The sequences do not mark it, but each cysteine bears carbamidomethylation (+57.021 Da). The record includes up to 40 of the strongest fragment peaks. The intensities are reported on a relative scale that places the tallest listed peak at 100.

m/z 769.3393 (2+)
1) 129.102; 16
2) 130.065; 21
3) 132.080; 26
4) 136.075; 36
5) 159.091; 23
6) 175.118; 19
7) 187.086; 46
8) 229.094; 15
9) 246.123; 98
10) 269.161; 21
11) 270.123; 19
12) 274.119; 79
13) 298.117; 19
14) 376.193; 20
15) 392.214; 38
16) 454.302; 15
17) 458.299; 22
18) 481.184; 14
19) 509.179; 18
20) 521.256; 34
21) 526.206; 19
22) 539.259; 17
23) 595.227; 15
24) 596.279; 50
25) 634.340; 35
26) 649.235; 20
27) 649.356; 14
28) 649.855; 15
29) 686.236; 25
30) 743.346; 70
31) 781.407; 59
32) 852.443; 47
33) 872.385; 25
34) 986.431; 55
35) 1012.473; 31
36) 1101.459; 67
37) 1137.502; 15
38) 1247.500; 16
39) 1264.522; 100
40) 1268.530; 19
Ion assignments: y1-H2O 129.102, imm. W 159.091, a2 270.123, b2 298.117, y4 392.214, b4-NH3 509.179, y5 521.256, b4 526.206, y6 634.340, b5 686.236, y7 781.407, y8 852.443, y9 1012.473
Proposed peptides: {"[Gln->pyro-Glu]-QWNNCAFLESSAK": 0.99}
Elemental formula: C67H96N18O22S; Theoretical neutral mass: 1536.6667 Da

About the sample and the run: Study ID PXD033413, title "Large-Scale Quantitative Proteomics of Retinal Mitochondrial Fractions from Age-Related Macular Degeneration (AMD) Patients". Sample source (organism): Homo sapiens. Sample details: material: retinal pigment epithelium, organelle-enriched fraction; clinical group: early AMD (Minnesota Grading System stage 2). The proteins underwent trypsin digestion. Spectra from Orbitrap Fusion Lumos.